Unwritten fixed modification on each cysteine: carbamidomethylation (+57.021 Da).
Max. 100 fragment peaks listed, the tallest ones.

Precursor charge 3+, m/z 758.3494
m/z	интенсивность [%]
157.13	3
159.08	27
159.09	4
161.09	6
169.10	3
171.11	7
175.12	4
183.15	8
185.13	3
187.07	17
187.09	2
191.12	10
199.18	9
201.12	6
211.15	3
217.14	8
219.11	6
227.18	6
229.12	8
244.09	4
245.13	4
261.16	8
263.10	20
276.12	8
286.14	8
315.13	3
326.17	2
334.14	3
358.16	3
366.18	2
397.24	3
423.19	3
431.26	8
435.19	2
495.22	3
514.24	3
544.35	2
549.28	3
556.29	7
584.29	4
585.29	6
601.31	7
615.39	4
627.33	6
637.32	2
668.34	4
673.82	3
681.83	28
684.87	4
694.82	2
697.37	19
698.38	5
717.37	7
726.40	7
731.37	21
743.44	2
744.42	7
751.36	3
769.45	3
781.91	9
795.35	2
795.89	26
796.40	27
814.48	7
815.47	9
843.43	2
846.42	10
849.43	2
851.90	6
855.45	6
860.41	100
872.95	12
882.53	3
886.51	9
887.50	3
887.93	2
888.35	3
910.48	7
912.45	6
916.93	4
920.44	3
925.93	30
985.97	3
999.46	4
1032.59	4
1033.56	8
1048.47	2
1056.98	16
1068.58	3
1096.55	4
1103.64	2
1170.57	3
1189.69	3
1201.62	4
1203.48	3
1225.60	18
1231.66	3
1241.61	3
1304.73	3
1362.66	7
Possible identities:
* AFLDHLVNWEHVEEMFDAA [very high, 99%]
Mods: none
Chemical formula: C104H145N25O31S
Mass error: +0.2 ppm
Bond coverage: 13 of 18
Neutral mass: 2272.026 Da
Order taken from the database: A1-F2, L3-H5, V7-N8
Assigned peaks:
mz,ion
159.08,int DA-CO
159.09,immonium W
161.09,y2
187.07,int DA
191.12,a2
201.12,int LD-CO
219.11,b2
229.12,int LD
263.10,int FD
276.12,y3
334.14,int FDA
358.16,int VEE
366.18,int LDH
423.19,y4
495.22,int EHVE
556.29,a5
584.29,b5
681.83,b11^2
697.37,b6
731.37,b12^2
795.89,b13^2
851.90,b14-NH3^2
860.41,b14^2
910.48,b8
916.93,b15-H2O^2
925.93,b15^2
999.46,b16^2
1048.47,b17-NH3^2
1056.98,b17^2
1096.55,b9
1225.60,b10
1362.66,b11

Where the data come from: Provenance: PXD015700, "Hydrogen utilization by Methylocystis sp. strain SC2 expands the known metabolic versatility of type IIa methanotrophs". In terms of species, the sample is from Methylocystis hydrogenophila. Recorded for this sample: strain: SC2; material: cells. The digesting enzyme was trypsin. The instrument in this experiment was Q Exactive.